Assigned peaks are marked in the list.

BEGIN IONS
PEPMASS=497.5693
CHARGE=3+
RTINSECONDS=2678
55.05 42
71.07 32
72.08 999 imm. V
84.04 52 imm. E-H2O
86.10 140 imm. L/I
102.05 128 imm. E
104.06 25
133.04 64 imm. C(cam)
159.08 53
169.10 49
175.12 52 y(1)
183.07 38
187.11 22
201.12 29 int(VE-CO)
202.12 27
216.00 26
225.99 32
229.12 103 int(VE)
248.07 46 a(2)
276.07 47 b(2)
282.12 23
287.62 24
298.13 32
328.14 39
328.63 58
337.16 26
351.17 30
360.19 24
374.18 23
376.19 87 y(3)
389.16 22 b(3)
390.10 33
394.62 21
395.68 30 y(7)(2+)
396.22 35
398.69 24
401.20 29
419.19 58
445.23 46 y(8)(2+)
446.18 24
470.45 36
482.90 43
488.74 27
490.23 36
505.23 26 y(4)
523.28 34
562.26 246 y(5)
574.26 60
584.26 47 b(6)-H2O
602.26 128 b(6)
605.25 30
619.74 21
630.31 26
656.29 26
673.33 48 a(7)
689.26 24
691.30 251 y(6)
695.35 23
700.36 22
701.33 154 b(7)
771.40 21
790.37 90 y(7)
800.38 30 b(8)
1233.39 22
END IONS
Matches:
  DC[Carbamidomethyl]LGGVVVEGENSR (secure, 99%)
Modified residues: carbamidomethylation on C2 | Molecular formula: C59H99N19O24S | Calculated monoisotopic mass: 1489.6831 Da | Mass error: +2.0 ppm | Intensity explained: 69% | From protein: A-type ATP synthase subunit E (atpE, I3R1C8) | Residues: 151-164 | Organism: Haloferax mediterranei | Order not shown by the fragments: D1-C2, G4-V6, N12-S13
Probably co-isolated: RTEIEAALDADER (3+, m/z 496.92): 419.19: y(3); 490.23: y(4); 605.25: y(5); 700.36: b(6); 771.40: b(7)

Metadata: The specimen is from Haloferax mediterranei ATCC 33500. The study characterises the membrane proteome of the haloarchaeon Haloferax mediterranei grown anaerobically with nitrate (denitrifying conditions). Membranes were solubilised with Triton X-100 into micelles, which were enriched for denitrification enzymes by two anion-exchange chromatography steps, and the crude extract and eluates were analysed by LC-MS/MS. Sample details: strain: R-4 (ATCC 33500); material: membrane fraction (detergent micelles); genotype: wild type; treatment: anaerobic with 50 mM nitrate (denitrifying); time: 6 days anaerobic incubation; medium: 20% salt water with 0.5% yeast extract; extract: Triton X-100 solubilised membrane proteins; method: reversed-phase peptide LC, positive ESI QTOF, Auto MS/MS. Proteolysis was carried out with trypsin. The technique used to fragment the peptides was CID.